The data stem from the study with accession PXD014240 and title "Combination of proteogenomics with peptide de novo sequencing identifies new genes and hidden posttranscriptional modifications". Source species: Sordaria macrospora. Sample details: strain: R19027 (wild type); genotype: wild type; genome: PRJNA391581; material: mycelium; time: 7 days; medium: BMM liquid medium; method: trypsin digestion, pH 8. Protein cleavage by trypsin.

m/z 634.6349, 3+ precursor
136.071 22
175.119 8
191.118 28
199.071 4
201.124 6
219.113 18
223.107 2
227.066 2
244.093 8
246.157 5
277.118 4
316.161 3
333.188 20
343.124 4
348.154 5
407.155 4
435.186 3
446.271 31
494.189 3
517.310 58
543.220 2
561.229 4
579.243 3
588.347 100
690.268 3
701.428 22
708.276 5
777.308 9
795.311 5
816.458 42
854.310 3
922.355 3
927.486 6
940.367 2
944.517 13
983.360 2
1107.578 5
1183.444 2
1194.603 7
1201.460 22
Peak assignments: 175.119 y1 +R, 246.157 y2 +A, 333.188 y3 +S, 446.271 y4 +L, 517.310 y5 +A, 588.347 y6 +A, 701.428 y7 +I, 816.458 y8 +D, 944.517 y9 +Q, 1107.578 y10 +Y, 1194.603 y11 +S, 219.113 b2 +AF, 348.154 b3 +E, 435.186 b4 +S, 579.243 b6 +GS, 708.276 b7 +E, 795.311 b8 +S, 1201.460 b11 +YQD, 316.161 y3-NH3, 927.486 y9-NH3, 561.229 b6-H2O, 690.268 b7-H2O, 777.308 b8-H2O, 940.367 b9-H2O, 1183.444 b11-H2O, 191.118 a2, 201.124 internal LS, 244.093 internal QD, 277.118 internal FE, 407.155 internal YQD, 494.189 internal SYQD
Rank 1: AFESGSESYQDIAALSAR [99%]
Modifications: none
Chemical formula: C81H124N22O31
Theoretical neutral mass: 1900.8803 Da
Mass error: +1.4 ppm
Share of listed intensity explained: 91%
Cleavages seen: 15 of 17
Protein: Glutaminase A (SMACR_02525, A0A8S8ZQD4)
Location: 351-368
Measured neutral mass: 1900.883 Da